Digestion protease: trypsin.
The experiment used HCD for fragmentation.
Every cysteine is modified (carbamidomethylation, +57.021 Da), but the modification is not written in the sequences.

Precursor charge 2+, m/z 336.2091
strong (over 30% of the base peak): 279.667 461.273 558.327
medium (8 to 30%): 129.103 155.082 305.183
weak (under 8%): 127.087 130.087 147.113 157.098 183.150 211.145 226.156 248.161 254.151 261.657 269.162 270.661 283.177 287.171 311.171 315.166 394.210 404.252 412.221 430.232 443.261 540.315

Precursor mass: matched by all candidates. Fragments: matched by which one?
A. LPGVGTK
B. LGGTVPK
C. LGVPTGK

Selected: A, LPGVGTK.

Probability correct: 99%
Fragment assignments: y1 147.11; y2 248.16; y3 305.18; y4 404.25; y5 461.27; y6 558.33; y6++ 279.67; b2 211.15; y1-H2O 129.10; y1-NH3 130.09; y3-H2O 287.17; y5-H2O 443.26; y6-H2O 540.32; y6-H2O++ 270.66; a2 183.15; int. PG-CO 127.09; int. PG 155.08; int. GV 157.10; int. PGV 254.15; int. PGVG 311.17; int. GVGT 315.17; int. PGVGT 412.22